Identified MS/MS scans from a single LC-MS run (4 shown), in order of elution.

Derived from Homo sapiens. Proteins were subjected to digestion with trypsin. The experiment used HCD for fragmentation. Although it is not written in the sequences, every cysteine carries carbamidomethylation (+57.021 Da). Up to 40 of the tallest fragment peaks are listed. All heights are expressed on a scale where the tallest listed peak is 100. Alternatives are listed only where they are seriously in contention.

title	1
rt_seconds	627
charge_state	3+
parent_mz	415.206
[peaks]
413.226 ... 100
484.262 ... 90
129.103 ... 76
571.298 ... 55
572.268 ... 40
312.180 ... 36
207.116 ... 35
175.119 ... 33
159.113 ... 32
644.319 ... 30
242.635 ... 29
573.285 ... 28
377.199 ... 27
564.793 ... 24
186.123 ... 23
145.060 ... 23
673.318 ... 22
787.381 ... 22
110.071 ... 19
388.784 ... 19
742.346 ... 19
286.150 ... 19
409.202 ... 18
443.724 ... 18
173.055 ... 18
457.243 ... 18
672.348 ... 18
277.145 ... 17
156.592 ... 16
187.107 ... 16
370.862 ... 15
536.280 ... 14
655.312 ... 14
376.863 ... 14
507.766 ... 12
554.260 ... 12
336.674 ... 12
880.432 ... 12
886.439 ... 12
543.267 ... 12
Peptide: DGGKVDTSATHR
P(correct): 99%
Other possibilities: nothing close
Explained peaks:
110.071: imm. H
145.060: a2
156.592: y2++
173.055: b2
175.119: y1
186.123: GK internal
207.116: y3++
242.635: y4++
277.145: y5-H2O++
286.150: y5++
312.180: y2
336.674: y6++
376.863: y11+++
409.202: prec-H2O+++
413.226: y3
443.724: y8++
457.243: b5
484.262: y4
507.766: y9++
536.280: y10++
554.260: b6-H2O
564.793: y11++
571.298: y5
572.268: b6
655.312: b7-H2O
672.348: y6
673.318: b7
742.346: b8-H2O
787.381: y7
886.439: y8

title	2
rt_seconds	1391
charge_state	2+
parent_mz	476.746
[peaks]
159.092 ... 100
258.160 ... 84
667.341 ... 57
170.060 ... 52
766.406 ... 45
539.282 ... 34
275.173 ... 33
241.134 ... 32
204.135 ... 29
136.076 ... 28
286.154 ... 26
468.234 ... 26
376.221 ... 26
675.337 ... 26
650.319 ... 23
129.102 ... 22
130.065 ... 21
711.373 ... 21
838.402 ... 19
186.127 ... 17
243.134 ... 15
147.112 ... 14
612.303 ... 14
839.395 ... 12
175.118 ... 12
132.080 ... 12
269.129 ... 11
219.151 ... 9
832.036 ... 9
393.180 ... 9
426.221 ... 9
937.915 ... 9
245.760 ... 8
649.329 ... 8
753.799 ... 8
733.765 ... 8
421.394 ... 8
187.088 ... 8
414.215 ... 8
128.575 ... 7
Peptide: WVQYTAGK
P(correct): 99%
Other possibilities: nothing close
Explained peaks:
129.102: y1-H2O
136.076: imm. Y
147.112: y1
159.092: imm. W
204.135: y2
258.160: a2
275.173: y3
286.154: b2
376.221: y4
393.180: QYT internal
414.215: b3
468.234: prec-NH3++
539.282: y5
649.329: y6-H2O
650.319: y6-NH3
667.341: y6
766.406: y7

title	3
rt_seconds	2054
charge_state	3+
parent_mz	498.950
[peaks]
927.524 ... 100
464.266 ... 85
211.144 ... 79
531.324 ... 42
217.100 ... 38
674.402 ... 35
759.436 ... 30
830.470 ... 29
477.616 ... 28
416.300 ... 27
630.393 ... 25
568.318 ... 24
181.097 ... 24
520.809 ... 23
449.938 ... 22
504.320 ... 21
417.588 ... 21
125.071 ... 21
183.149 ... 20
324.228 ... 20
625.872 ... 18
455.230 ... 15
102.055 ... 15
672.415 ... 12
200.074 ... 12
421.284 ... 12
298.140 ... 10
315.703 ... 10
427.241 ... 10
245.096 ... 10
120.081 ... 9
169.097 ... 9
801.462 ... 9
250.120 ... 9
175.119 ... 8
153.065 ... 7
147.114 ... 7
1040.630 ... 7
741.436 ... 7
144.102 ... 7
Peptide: M[Oxidation]PPLIPAEVDKIR
P(correct): 99%
Other possibilities: nothing close
Explained peaks:
102.055: imm. E
169.097: PA internal
175.119: y1
181.097: b2-CH4SO
183.149: PL-CO internal
211.144: PL internal
217.100: a2
245.096: b2
298.140: PAE internal
315.703: y5++
324.228: PLI internal
416.300: y3
417.588: y11+++
421.284: PPLI internal
449.938: y12+++
455.230: b4
464.266: y8++
477.616: prec-CH4SO+++
504.320: b5-CH4SO
520.809: y9++
531.324: y4
568.318: b5
625.872: y11++
630.393: y5
674.402: y12++
741.436: y6-H2O
759.436: y6
830.470: y7
927.524: y8

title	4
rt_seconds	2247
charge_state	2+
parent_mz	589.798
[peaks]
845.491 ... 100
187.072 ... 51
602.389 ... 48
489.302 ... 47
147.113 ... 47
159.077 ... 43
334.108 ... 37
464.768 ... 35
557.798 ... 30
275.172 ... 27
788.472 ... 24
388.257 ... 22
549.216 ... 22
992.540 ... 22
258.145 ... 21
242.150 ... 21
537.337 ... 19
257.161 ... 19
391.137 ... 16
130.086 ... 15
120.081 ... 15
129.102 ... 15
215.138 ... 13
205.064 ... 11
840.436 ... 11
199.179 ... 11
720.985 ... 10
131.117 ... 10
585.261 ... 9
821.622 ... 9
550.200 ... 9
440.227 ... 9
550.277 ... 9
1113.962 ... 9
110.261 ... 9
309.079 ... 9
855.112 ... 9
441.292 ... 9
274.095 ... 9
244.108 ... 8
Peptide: DAM[Oxidation]GWLTLQK
P(correct): 99%
Other possibilities: nothing close
Explained peaks:
129.102: y1-H2O
130.086: y1-NH3
147.113: y1
159.077: a2
187.072: b2
205.064: M[Oxidation]G internal
215.138: LT internal
242.150: LQ internal
244.108: GW internal
257.161: y2-H2O
258.145: y2-NH3
275.172: y2
334.108: b3
388.257: y3
489.302: y4
557.798: prec-CH4SO++
602.389: y5
788.472: y6
845.491: y7